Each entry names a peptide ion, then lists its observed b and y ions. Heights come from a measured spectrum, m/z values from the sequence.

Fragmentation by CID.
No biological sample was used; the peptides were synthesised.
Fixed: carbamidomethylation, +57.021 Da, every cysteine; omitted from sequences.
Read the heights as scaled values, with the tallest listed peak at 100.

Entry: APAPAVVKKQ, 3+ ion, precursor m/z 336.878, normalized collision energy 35
169.097, 8 "b2"
240.134, 6 "b3"
385.250, 19 "y7++"
408.224, 3 "b5"
420.769, 100 "y8++"
431.779, 8 "b9++"
469.295, 92 "y9++"
502.335, 3 "y4"

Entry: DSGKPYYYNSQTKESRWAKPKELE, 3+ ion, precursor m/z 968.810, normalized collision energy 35
615.335, 19 "y5"
743.430, 3 "y6"
952.942, 6 "b16++"
1047.534, 16 "y17++"
1081.500, 6 "b18++"
1088.468, 6 "b9"
1129.066, 26 "y18++"
1145.548, 32 "b19++"
1210.598, 10 "y19++"
1243.679, 3 "y10"
1259.124, 100 "y20++"

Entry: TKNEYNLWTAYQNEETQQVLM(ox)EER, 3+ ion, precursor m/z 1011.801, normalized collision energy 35
304.162, 6 "y2"
433.204, 28 "y3"
525.256, 3 "b8++"
575.780, 6 "b9++"
580.240, 56 "y4"
636.299, 6 "b5"
693.324, 100 "y5"
750.342, 9 "b6"
756.859, 6 "b12++"
761.346, 9 "y12++"
792.392, 53 "y6"
813.881, 9 "b13++"
825.375, 16 "y13++"
863.426, 41 "b7"
878.402, 19 "b14++"
906.907, 56 "y14++"
920.451, 59 "y7"
942.924, 34 "b15++"
992.949, 34 "y16++"
993.447, 69 "b16++"
1048.509, 38 "y8"
1049.505, 78 "b8"
1057.477, 16 "b17++"
1085.989, 59 "y17++"
1121.506, 22 "b18++"
1142.531, 16 "y18++"
1149.557, 41 "y9"
1150.553, 47 "b9"
1171.040, 41 "b19++"
1199.553, 6 "y19++"
1221.590, 34 "b10"
1227.582, 25 "b20++"
1278.599, 44 "y10"
1281.084, 9 "y20++"
1301.100, 12 "b21++"
1365.621, 16 "b22++"
1384.653, 25 "b11"
1402.627, 9 "y22++"
1407.642, 16 "y11"
1430.143, 19 "b23++"
1512.712, 9 "b12"
1521.685, 16 "y12"
1626.755, 3 "b13"
1649.744, 6 "y13"
1884.840, 6 "b15"

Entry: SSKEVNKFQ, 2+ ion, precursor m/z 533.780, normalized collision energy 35
175.071, 5 "b2"
216.608, 7 "b4++"
266.142, 2 "b5++"
268.645, 6 "y4++"
294.145, 33 "y2"
303.166, 11 "b3"
323.164, 2 "b6++"
382.701, 5 "y6++"
387.211, 6 "b7++"
422.240, 24 "y3"
432.209, 36 "b4"
446.748, 100 "y7++"
460.745, 62 "b8++"
490.264, 38 "y8++"
536.283, 2 "y4"
635.351, 76 "y5"
645.320, 19 "b6"
764.394, 71 "y6"
773.415, 35 "b7"
892.489, 16 "y7"
920.484, 46 "b8"

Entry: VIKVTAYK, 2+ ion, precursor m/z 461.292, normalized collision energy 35
147.113, 5 "y1"
213.160, 14 "b2"
310.176, 2 "y2"
341.255, 2 "b3"
355.216, 39 "y6++"
381.213, 4 "y3"
388.239, 1 "b7++"
411.758, 19 "y7++"
440.323, 8 "b4"
482.261, 14 "y4"
541.371, 2 "b5"
581.329, 39 "y5"
612.408, 3 "b6"
709.424, 100 "y6"
775.471, 28 "b7"
822.508, 4 "y7"

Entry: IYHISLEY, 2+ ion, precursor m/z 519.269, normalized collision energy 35
182.081, 38 "y1"
311.124, 5 "y2"
414.214, 10 "b3"
424.208, 3 "y3"
428.732, 13 "b7++"
462.727, 2 "y7++"
511.240, 2 "y4"
527.298, 2 "b4"
614.330, 4 "b5"
624.324, 3 "y5"
727.414, 14 "b6"
761.383, 1 "y6"
856.456, 100 "b7"

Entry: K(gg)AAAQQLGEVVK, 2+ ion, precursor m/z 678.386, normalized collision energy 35
246.181, 6 "y2"
314.182, 26 "b2"
345.250, 11 "y3"
385.219, 31 "b3"
413.233, 1 "b7++"
441.743, 2 "b8++"
456.257, 21 "b4"
474.292, 6 "y4"
486.280, 1 "y9++"
506.265, 5 "b9++"
521.798, 2 "y10++"
531.314, 35 "y5"
555.799, 7 "b10++"
557.317, 2 "y11++"
584.315, 16 "b5"
605.333, 6 "b11++"
644.398, 24 "y6"
712.374, 11 "b6"
772.456, 23 "y7"
825.458, 22 "b7"
882.479, 9 "b8"
900.515, 31 "y8"
971.552, 60 "y9"
1011.522, 12 "b9"
1042.589, 100 "y10"
1110.590, 14 "b10"
1113.626, 10 "y11"
1209.659, 19 "b11"

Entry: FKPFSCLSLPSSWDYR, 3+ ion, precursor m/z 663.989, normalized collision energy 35
276.171, 6 "b2"
338.182, 22 "y2"
373.223, 1 "b3"
440.723, 4 "b7++"
453.209, 4 "y3"
455.706, 69 "y7++"
484.239, 4 "b8++"
512.248, 11 "y8++"
540.781, 17 "b9++"
555.764, 2 "y9++"
589.307, 4 "b10++"
607.324, 2 "b5"
612.306, 2 "y10++"
632.823, 3 "b11++"
639.289, 10 "y4"
676.339, 2 "b12++"
692.322, 3 "y11++"
726.321, 9 "y5"
767.354, 1 "b6"
769.379, 2 "b13++"
813.353, 9 "y6"
826.893, 20 "b14++"
857.898, 18 "y14++"
880.439, 3 "b7"
908.424, 1 "b15++"
910.405, 100 "y7"
967.471, 9 "b8"
1023.489, 3 "y8"
1080.555, 44 "b9"
1110.521, 3 "y9"

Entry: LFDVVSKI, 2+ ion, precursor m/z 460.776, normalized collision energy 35
132.102, 2 "y1"
260.197, 5 "y2"
261.160, 45 "b2"
347.229, 22 "y3"
376.187, 19 "b3"
395.229, 18 "b7++"
404.234, 4 "y7++"
446.297, 32 "y4"
475.255, 13 "b4"
545.366, 12 "y5"
574.324, 17 "b5"
660.393, 100 "y6"
661.356, 39 "b6"
789.451, 30 "b7"

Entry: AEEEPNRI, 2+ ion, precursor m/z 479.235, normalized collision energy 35
201.087, 33 "b2"
250.153, 11 "y4++"
288.203, 3 "y2"
330.130, 16 "b3"
379.196, 18 "y6++"
402.246, 4 "y3"
413.688, 40 "b7++"
443.717, 4 "y7++"
459.172, 48 "b4"
499.299, 100 "y4"
556.225, 2 "b5"
628.341, 26 "y5"
670.268, 2 "b6"
757.384, 59 "y6"
826.369, 3 "b7"

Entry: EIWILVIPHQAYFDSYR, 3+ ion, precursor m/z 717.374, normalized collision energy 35
243.134, 3 "b2"
425.214, 1 "y3"
429.213, 7 "b3"
461.209, 1 "y7++"
525.238, 5 "y8++"
540.241, 3 "y4"
542.297, 8 "b4"
551.326, 2 "b9++"
593.767, 8 "y9++"
615.356, 3 "b10++"
642.294, 63 "y10++"
650.874, 4 "b11++"
655.381, 13 "b5"
687.310, 9 "y5"
698.836, 100 "y11++"
748.370, 64 "y12++"
754.450, 12 "b6"
804.912, 69 "y13++"
805.940, 16 "b13++"
850.373, 6 "y6"
861.454, 24 "y14++"
863.454, 2 "b14++"
867.534, 8 "b7"
906.970, 1 "b15++"
921.410, 1 "y7"
954.494, 40 "y15++"
1011.036, 2 "y16++"